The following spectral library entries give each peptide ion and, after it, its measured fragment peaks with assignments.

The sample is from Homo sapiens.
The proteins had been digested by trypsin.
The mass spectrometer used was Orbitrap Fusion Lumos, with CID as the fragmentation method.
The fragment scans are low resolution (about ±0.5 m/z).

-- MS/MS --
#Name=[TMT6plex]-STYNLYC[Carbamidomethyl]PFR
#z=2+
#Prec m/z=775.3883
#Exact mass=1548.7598
mz;rel_int;Ion
230.15;6;
317.26;8;b1
359.26;5;
376.30;10;
402.27;16;y3-NH3
418.33;8;b2
419.31;10;y3
433.36;6;
553.37;6;a3
562.22;14;
579.33;13;y4
581.43;8;b3
598.28;29;
614.33;5;
684.42;7;
695.43;22;b4
711.42;10;
722.54;6;
729.91;8;
734.90;5;
739.60;10;
742.55;29;y5
743.48;100;
744.51;8;
745.44;15;
748.54;6;
751.70;9;
753.43;26;
754.33;21;
757.44;20;
758.21;6;
758.91;9;
760.10;11;
760.93;10;
764.09;6;
766.67;49;precursor-H2O++
808.53;27;b5
811.29;5;
812.12;10;
821.15;5;
825.71;6;
830.53;5;
855.60;10;y6
875.32;9;
903.13;5;
910.70;6;
936.72;7;
943.63;5;a6
946.23;8;
969.55;13;y7
971.66;45;b6
974.72;5;
1103.71;16;
1131.64;41;b7
1132.56;20;y8
1195.74;12;
1233.66;19;y9
1320.69;21;
1375.74;15;b9
1391.70;27;
1392.70;36;
1393.70;14;
1394.79;25;
1395.76;17;
Probability correct: 0.99

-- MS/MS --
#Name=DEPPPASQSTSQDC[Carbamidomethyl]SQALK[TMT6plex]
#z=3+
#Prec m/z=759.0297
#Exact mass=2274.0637
mz;rel_int;Ion
363.21;4;
376.32;50;y1
424.30;6;
481.82;5;
489.42;68;y2
525.81;7;y7++
560.51;42;y3
580.82;4;
582.90;7;
589.76;12;
607.32;8;b6
633.37;20;y9++
641.37;6;
665.63;5;
671.70;8;
675.31;4;
677.69;7;
679.35;4;
683.92;10;y10++
688.60;9;y4
694.40;9;b7
705.40;6;
706.32;3;
718.47;5;y11-H2O++
720.37;5;
722.70;8;
726.49;26;
727.42;29;y11++
732.37;13;
736.45;3;
737.52;12;
741.15;9;
741.98;5;
747.10;17;
749.95;7;
771.88;19;
772.54;3;
775.55;5;y5
791.48;9;y12++
794.13;4;
802.52;8;
803.40;3;
822.48;21;b8
828.41;4;
834.99;17;y13++
840.46;5;
849.40;12;b16-H2O++
858.43;11;b16++
875.86;4;
884.98;13;b17-H2O++
893.97;100;b17++
895.19;3;
909.45;7;b9
918.90;5;
941.59;9;b18-H2O++
950.53;39;b18++
967.60;4;y16++
992.54;4;b10-H2O
1010.52;16;b10
1016.17;5;y17++
1059.51;8;
1097.57;7;b11
1111.62;3;
1225.60;10;b12
Probability correct: 0.99

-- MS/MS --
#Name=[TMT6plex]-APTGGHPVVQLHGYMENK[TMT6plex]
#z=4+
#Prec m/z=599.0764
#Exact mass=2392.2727
mz;rel_int;Ion
230.26;3;
301.28;3;b1
352.90;3;
361.91;33;
366.55;3;
376.03;49;b6++ or y4++
424.34;3;b7++
460.38;3;
466.18;15;
473.93;9;b8++
475.52;21;b12+++
490.39;20;y2
491.43;4;y2 isotope
494.57;46;b13+++
523.62;6;
537.45;2;
539.64;31;
543.13;8;
549.00;95;y12+++ or b14+++
550.40;4;
554.51;7;
556.45;3;b4
566.54;6;
567.43;13;
577.68;3;
583.43;10;
586.56;2;
587.65;17;b10++
588.55;4;
590.47;4;
592.54;3;
613.44;32;b5
614.43;11;b5 isotope
619.47;22;y3
620.47;7;y3 isotope
626.46;3;
630.06;6;
635.73;27;b16+++ or b11-NH3++
644.30;25;b11++
666.57;3;
673.76;10;b17+++
674.54;4;
675.42;4;
698.78;10;y17+++
712.46;4;b12++
713.08;8;
722.53;3;
724.77;19;y10++
741.24;4;
746.11;3;
747.17;4;
750.46;39;y4 or b6
751.48;18;
774.24;9;y11++
813.77;8;
814.55;5;
822.49;32;y12++ or b14++
823.12;100;
913.56;5;y5
914.50;3;y5 isotope
970.53;14;y6
971.53;9;y6 isotope
1107.63;3;y7
1108.58;2;y7 isotope
Probability correct: 0.99

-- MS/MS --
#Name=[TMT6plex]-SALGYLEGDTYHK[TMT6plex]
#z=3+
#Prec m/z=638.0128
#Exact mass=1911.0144
mz;rel_int;Ion
230.16;11;
257.16;40;y2++
338.65;10;
376.30;94;y1
377.29;14;y1 isotope
389.29;25;y4++
406.70;19;
417.72;12;b6++
447.07;17;
466.21;10;
475.29;44;y6++
477.39;26;
478.47;10;
501.37;10;b3
507.64;10;
513.43;95;y2
530.52;21;
538.04;100;
539.97;15;y7++
548.35;21;
549.36;12;
556.72;10;
558.41;15;b4
561.66;23;
569.53;18;
579.62;14;
580.54;33;
584.41;11;
596.31;14;y8++
609.82;9;
617.63;9;
618.98;29;b10++
622.93;12;
623.94;9;
626.11;67;
627.20;17;
632.08;73;precursor-H2O+++
643.55;10;
661.44;10;
676.39;31;y3
677.45;10;y3 isotope
682.78;56;
718.25;56;
719.39;17;
721.43;52;b5
733.27;10;
755.16;11;
759.79;14;
768.83;89;b12++
777.64;21;y4
778.45;12;y4 isotope
800.52;18;
834.54;37;b6
868.73;12;
877.44;12;
878.15;22;
879.26;28;
880.43;13;
949.54;18;y6
963.63;35;b7
1078.59;9;y7
1135.70;28;b9
1236.66;15;b10
1399.77;20;b11
Probability correct: 0.99